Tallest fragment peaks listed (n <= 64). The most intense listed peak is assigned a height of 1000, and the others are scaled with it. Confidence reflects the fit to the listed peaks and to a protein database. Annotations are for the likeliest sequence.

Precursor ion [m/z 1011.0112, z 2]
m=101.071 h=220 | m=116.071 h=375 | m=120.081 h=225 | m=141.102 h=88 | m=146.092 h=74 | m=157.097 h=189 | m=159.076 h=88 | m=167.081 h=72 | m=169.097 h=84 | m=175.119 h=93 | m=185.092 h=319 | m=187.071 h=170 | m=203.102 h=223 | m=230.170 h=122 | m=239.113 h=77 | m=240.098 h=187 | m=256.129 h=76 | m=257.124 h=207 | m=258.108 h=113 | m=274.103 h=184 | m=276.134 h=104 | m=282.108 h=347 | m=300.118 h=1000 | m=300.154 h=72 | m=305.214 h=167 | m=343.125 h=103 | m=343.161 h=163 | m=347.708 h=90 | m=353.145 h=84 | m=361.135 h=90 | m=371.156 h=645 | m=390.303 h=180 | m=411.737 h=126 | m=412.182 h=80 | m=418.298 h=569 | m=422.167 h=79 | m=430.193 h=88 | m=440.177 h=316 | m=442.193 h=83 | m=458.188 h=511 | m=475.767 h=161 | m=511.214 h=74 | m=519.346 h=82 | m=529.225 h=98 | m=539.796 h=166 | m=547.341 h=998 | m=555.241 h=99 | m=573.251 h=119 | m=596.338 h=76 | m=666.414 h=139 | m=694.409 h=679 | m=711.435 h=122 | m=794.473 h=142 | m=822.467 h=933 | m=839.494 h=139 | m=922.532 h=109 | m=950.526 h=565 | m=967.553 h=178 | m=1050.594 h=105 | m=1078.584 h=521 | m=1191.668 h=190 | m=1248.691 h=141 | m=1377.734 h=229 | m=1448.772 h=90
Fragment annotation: y1 = 116.071, y2 = 203.102, y6 = 573.251, b1 = 418.298, b2 = 547.341, b3 = 694.409, b4 = 822.467, b5 = 950.526, b6 = 1078.584, b7 = 1191.668, b8 = 1248.691, b9 = 1377.734, b10 = 1448.772, y2-H2O = 185.092, y3-H2O = 256.129, y4-H2O = 371.156, y5-H2O = 458.188, y6-H2O = 555.241, a1 = 390.303, a2 = 519.346, a3 = 666.414, a4 = 794.473, a5 = 922.532, a6 = 1050.594, internal AP-CO = 141.102, internal AS = 159.076, internal AP = 169.097, internal GE = 187.071, internal GEA-H2O = 240.098, internal QQ = 257.124, internal GEA = 258.108, internal SDA = 274.103, internal FQ = 276.134, internal PSD-H2O = 282.108, internal PSD = 300.118, internal LGE = 300.154, internal SDAS = 361.135, immonium Q = 101.071, immonium F = 120.081, cleaved tag = 305.214
Peptide call: [+304.2071]-LEFQQQLGEAPSDASP
Assignment confidence: 0.99
Formula: C82[13C]7H138N20[15N]2O31; Theoretical neutral mass: 2020.0074 Da; Mass error: +0.2 ppm; Matched intensity: 80%; Protein: Bublin coiled-coil protein (BBLN, Q9BUW7); Species: Homo sapiens; Measured neutral mass: 2020.008 Da; Residues the ladder does not order: P11-A14

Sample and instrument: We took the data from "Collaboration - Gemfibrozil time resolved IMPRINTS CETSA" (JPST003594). The sample material stems from Homo sapiens. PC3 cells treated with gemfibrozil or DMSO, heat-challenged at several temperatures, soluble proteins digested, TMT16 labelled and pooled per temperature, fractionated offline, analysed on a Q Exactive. Conditions of this sample: strain: PC3; fraction: 5. The digest was prepared with trypsin. Instrument = Q Exactive; fragmentation = HCD.